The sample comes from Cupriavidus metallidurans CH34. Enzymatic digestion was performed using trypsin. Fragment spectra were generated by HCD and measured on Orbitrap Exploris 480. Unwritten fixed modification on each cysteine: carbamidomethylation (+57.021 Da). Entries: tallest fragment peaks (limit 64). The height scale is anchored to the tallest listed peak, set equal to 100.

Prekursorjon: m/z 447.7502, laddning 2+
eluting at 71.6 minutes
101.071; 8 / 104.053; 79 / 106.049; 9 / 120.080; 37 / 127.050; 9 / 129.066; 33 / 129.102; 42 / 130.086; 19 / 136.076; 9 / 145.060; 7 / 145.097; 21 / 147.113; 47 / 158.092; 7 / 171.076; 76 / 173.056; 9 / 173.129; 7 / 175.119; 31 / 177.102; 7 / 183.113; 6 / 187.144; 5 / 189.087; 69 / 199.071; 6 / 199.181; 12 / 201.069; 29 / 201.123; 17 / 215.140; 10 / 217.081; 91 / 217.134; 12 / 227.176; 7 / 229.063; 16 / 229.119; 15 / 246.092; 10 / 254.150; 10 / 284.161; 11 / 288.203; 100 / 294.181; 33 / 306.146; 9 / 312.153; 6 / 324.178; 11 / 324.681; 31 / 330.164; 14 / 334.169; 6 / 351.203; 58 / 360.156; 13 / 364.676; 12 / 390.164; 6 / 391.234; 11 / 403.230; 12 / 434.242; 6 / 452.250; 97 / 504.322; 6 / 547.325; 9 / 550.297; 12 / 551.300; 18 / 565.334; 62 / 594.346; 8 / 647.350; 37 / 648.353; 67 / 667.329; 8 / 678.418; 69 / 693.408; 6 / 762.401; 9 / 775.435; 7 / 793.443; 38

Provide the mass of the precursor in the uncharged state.
The value is 893.486 Da, the product of (m/z − 1.00728) and 2.

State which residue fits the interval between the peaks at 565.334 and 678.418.
Taking the difference yields 113.084, in agreement with leucine or isoleucine (L/I), residue mass 113.084.

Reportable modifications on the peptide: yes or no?
No modifications to list.

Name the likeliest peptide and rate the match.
{"TDLLTGFK": "confident"}

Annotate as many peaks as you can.
147.113: y1+; 294.181: y2+; 351.203: y3+; 452.250: y4+; 565.334: y5+; 678.418: y6+; 793.443: y7+; 217.081: b2+; 330.164: b3+; 129.102: y1-H2O+; 130.086: y1-NH3+; 434.242: y4-H2O+; 547.325: y5-H2O+; 775.435: y7-H2O+; 199.071: b2-H2O+; 312.153: b3-H2O+; 189.087: a2+; 187.144: int. LT-CO; 199.181: int. LL-CO; 201.123: int. DL-CO; 215.140: int. LT; 227.176: int. LL; 229.119: int. DL; 306.146: int. TGF; 120.080: Imm-F

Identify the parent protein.
DNA topoisomerase (topB, Q1LHD5), residues 787 to 794.

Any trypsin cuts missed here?
None were missed.